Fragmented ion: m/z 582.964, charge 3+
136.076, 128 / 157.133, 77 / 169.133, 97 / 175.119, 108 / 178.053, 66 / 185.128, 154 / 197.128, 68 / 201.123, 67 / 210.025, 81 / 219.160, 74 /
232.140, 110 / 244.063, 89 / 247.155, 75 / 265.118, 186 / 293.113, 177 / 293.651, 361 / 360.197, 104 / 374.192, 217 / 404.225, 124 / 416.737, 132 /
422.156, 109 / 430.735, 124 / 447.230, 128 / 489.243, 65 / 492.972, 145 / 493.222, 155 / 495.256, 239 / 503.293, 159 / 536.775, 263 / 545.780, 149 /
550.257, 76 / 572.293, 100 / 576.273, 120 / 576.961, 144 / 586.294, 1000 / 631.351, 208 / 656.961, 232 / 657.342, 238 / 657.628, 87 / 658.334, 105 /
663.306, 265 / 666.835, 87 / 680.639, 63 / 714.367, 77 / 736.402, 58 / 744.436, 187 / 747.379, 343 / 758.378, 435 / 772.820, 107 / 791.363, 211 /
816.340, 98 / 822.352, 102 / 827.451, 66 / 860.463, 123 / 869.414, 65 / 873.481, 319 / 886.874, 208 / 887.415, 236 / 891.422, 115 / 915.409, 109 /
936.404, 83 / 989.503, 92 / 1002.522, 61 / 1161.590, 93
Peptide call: REK[Carbamidomethyl]FEIETAPENAR
Estimated confidence: doubtful
Competing matches: [Carbamidomethyl]-REKFEIETAPENAR - doubtful; REKFE[Carbamidomethyl]IETAPENAR - doubtful; RE[Carbamidomethyl]KFEIETAPENAR - doubtful
Localization is not certain.
Measured neutral mass: 1745.870 Da
Annotation, taking the likeliest candidate:
ion	m/z
y1	175.119
y3	360.197
y4	489.243
y5	586.294
y5^2+	293.651
y7	758.378
y8	887.415
b5	747.379
b5^2+	374.192
b6	860.463
b6^2+	430.735
b7	989.503
b7^2+	495.256
b8^2+	545.780
b9	1161.590
y8-18	869.414
b8-18^2+	536.775
b9-18^2+	572.293
parent-18^3+	576.961

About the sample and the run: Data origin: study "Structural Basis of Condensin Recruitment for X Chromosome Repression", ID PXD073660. The sample material stems from Caenorhabditis elegans. Experimental condition: treatment: BS3 cross-linking; dose: 0.5 mM BS3; extract: in-gel trypsin digest of cross-linked bands. Peptides were generated by digestion with trypsin. Acquisition instrument: Orbitrap Ascend.